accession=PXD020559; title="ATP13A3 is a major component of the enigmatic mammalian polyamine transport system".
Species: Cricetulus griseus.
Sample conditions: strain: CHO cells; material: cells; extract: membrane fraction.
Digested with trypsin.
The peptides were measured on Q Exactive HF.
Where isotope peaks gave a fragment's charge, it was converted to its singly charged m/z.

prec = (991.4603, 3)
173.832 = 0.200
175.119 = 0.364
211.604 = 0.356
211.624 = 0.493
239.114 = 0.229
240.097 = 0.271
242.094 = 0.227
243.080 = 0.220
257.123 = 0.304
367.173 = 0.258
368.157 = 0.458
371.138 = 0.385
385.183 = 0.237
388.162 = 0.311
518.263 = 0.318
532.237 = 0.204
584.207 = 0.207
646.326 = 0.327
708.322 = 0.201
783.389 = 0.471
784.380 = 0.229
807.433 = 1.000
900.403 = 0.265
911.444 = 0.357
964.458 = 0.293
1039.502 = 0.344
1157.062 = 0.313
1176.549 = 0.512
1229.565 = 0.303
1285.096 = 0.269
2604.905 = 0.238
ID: QMQQQQQQQQQQQQHQQHQQTNR
Certainty: strong
Alternative assignments: -
Mods: none | Elemental formula: C116H186N48O43S | Matched intensity: 51% | Backbone bonds with an ion: 9 of 22 | Residues the ladder does not order: Q1-Q3, Q20-N22
Peak identities: 175.119 y(1) | 242.094 b(2)-H2O | 243.080 b(2)-NH3 | 257.123 int QQ | 371.138 b(3)-NH3 | 385.183 int QQQ | 388.162 b(3) | 518.263 y(4) | 646.326 y(5) | 708.322 y(11)-NH3 2+ | 783.389 y(6) | 900.403 b(7) | 911.444 y(7) | 964.458 y(15)-NH3 2+ | 1039.502 y(8) | 1176.549 y(9)